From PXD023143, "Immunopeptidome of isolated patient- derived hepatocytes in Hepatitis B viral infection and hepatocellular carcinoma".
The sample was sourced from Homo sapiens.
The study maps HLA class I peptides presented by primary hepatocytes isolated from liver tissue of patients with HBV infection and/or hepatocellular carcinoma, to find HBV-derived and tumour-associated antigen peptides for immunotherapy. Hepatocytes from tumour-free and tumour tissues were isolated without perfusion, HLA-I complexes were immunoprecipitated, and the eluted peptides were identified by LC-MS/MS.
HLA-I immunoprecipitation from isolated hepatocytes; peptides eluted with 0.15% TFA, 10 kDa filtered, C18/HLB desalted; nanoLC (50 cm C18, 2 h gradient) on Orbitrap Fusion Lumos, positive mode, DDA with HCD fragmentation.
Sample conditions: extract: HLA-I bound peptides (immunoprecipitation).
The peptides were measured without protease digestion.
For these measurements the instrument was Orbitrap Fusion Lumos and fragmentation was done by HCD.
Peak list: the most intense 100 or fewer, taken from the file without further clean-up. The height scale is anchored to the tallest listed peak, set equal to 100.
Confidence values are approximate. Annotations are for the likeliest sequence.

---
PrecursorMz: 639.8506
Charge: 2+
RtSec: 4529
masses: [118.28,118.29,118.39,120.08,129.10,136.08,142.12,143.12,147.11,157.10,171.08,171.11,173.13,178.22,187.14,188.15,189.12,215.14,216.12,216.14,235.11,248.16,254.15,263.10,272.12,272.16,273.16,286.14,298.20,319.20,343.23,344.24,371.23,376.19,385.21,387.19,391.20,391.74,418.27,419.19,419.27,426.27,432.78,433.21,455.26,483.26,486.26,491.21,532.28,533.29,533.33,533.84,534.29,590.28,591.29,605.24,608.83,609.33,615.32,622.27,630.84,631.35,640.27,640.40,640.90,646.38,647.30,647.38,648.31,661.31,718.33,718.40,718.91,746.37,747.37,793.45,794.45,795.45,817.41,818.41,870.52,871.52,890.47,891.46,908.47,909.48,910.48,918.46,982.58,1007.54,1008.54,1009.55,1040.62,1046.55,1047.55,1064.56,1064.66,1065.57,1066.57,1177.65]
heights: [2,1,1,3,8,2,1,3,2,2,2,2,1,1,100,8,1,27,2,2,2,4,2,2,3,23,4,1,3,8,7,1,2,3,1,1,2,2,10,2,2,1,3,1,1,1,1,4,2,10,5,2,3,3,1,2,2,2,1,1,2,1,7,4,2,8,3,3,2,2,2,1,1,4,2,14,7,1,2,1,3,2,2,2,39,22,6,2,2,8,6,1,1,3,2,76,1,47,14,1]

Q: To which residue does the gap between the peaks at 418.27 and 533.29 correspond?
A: The separation is 115.02, consistent with aspartate (D) at residue mass 115.03.

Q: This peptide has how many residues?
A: 12 residues in total.

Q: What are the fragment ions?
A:
y1	147.11
y2	248.16
y3	319.20
y4	418.27
y5	533.29
y6	646.38
y7	793.45
y8	908.47
y9	1007.54
y10	1064.56
y11	1177.65
b2	215.14
b3	272.16
b4	371.23
b5	486.26
y1-H2O	129.10
y8-H2O	890.47
y10-H2O	1046.55
b3-H2O	254.15
b6-H2O	615.32
a2	187.14
a4	343.23
precursor-H2O++	630.84
internal LG-CO	143.12
internal GV	157.10
internal LG	171.11
internal DF-CO	235.11
internal DF	263.10
internal GVD	272.12
internal DVA	286.14
internal DFI	376.19
internal LGVD	385.21
internal DVAT	387.19
internal GVDF	419.19
internal DFID	491.21
immonium F	120.08
a2 M+1	188.15
b2 M+1	216.14
b3 M+1	273.16
a4 M+1	344.24
y4 M+1	419.27
y5 M+1	534.29
precursor-H2O++ M+1	631.35
y6 M+1	647.38
y7 M+1	794.45
y7 M+2	795.45
y8-H2O M+1	891.46
y8 M+1	909.48
y8 M+2	910.48
y9 M+1	1008.54
y9 M+2	1009.55
y10-H2O M+1	1047.55
y10 M+1	1065.57
y10 M+2	1066.57

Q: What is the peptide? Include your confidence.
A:
#1 TLGVDFIDVATK: high

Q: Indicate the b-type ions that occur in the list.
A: b2, b3, b4 and b5.

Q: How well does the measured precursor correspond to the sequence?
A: The m/z calculates to 639.8506, so the error is -0.1 ppm.

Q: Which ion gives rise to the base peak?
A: The peak at m/z 187.14 belongs to a2, i.e. the first 2 residues (TL), charge 1+, minus CO.

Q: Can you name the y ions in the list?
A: y1, y2, y3, y4, y5, y6, y7, y8, y9, y10 and y11.